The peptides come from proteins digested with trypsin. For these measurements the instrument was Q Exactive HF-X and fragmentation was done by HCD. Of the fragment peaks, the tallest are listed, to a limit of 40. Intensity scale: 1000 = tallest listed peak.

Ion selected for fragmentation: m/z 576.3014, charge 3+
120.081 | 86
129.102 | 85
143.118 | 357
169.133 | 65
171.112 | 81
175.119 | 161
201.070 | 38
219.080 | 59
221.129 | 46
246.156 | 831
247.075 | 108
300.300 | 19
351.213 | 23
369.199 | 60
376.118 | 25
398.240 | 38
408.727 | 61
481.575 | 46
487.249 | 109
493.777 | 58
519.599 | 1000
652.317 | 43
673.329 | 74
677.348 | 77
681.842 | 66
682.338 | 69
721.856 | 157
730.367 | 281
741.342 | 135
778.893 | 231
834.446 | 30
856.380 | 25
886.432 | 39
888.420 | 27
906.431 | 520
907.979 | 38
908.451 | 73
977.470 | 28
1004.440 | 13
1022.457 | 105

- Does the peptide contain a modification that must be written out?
  No reportable modification.

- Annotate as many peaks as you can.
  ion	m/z
y1 +R	175.119
y3 +HG	369.199
y6 +WGE	741.342
y11++	681.842
y12++ +P	730.367
y12+++	487.249
y13++ +P	778.893
y13+++	519.599
b2 +GL	171.112
b9++	493.777
y11-NH3++	673.329
y12-NH3++	721.856
a2	143.118
internal PPR	351.213
y11++ 13C	682.338

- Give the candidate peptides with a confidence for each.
  GLPPPPRRDWGEHGR - near certain, 99%